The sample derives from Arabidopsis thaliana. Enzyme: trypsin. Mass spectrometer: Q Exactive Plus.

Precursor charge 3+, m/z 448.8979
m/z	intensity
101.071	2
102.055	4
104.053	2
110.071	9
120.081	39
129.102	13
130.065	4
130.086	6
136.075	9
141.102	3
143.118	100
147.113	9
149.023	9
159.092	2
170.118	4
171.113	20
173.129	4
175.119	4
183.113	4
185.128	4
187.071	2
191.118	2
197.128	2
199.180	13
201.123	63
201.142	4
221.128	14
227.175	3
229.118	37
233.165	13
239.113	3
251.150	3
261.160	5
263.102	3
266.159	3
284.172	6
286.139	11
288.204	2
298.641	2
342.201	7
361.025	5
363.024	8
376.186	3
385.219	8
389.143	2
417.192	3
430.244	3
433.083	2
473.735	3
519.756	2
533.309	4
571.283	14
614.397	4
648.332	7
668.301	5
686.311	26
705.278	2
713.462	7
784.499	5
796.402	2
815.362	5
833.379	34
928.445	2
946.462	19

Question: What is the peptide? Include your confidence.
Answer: {"GLDILFDGETHK": "high, 99%"}

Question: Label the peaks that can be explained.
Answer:
m/z 102.055: E immonium
m/z 110.071: H immonium
m/z 120.081: F immonium
m/z 129.102: y1-H2O
m/z 130.086: y1-NH3
m/z 143.118: a2
m/z 147.113: y1
m/z 171.113: b2
m/z 187.071: internal-GE
m/z 199.180: internal-IL-CO
m/z 201.123: internal-LD-CO
m/z 227.175: internal-IL
m/z 229.118: internal-LD
m/z 233.165: internal-LF-CO
m/z 239.113: internal-TH
m/z 261.160: internal-LF
m/z 263.102: internal-FD
m/z 266.159: y2-H2O
m/z 284.172: y2
m/z 286.139: b3
m/z 342.201: internal-LDI
m/z 376.186: internal-LFD
m/z 385.219: y3
m/z 417.192: y7 2+
m/z 473.735: y8 2+
m/z 571.283: y5
m/z 668.301: y6-H2O
m/z 686.311: y6
m/z 815.362: y7-H2O
m/z 833.379: y7
m/z 928.445: y8-H2O
m/z 946.462: y8

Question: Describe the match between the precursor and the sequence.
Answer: Compared with the calculated m/z (448.8980), the error amounts to -0.2 ppm.

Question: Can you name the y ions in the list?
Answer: y1, y2, y3, y5, y6, y7 and y8.

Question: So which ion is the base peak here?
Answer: Ion: a2. m/z: 143.118. Corresponds to the first 2 residues (GL), charge 1+, minus CO.

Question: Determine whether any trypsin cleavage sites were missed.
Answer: None present.